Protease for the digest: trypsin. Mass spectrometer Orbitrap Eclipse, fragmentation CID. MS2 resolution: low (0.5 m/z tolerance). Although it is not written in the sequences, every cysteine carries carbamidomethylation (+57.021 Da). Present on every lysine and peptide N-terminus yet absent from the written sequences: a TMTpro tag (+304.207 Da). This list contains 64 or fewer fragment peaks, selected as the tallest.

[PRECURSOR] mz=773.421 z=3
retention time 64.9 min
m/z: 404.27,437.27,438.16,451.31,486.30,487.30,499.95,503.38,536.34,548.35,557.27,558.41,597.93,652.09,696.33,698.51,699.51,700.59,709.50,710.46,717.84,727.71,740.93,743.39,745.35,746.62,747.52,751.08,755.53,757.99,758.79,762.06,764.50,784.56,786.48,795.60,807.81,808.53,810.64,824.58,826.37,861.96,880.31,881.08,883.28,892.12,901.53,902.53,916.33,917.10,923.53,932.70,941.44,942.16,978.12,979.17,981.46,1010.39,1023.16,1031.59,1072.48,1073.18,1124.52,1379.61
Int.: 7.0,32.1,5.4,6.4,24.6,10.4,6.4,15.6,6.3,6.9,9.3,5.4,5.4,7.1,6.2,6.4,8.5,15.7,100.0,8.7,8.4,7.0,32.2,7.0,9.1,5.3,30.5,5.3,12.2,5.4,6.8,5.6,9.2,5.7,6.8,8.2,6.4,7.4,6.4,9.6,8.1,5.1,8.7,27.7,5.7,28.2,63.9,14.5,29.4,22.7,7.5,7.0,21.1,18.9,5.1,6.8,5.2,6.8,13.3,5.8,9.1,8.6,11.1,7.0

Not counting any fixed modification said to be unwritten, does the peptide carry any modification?
None.

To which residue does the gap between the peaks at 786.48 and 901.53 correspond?
The residue mass of aspartate (D) is 115.03, which matches the gap of 115.05.

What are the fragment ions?
- b1, 404.27
- y3, 437.27
- y3 13C, 438.16
- b2, 503.38
- y4, 536.34
- b9^2+, 597.93
- b11^2+, 698.51
- b4, 699.51
- y12-H2O^2+, 700.59
- y12^2+, 709.50
- b5, 786.48
- y6, 795.60
- y14^2+, 810.64
- b13^2+, 826.37
- b14^2+, 892.12
- b6, 901.53
- b6 13C, 902.53
- y7, 923.53
- b15-H2O^2+, 932.70
- b15^2+, 941.44
- y8, 1010.39
- b16^2+, 1023.16
- b17^2+, 1072.48
- y9, 1124.52

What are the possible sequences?
VVPVSDPPVNSQQMVYVR - 0.99

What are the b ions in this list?
b1, b2, b4, b5, b6, b9, b11, b13, b14, b15, b16 and b17.

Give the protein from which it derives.
MAGUK p55 subfamily member 4 (MPP4, Q96JB8), residues 231 to 248.

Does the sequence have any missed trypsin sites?
No site was missed.

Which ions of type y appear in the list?
y3, y4, y6, y7, y8, y9, y12 and y14.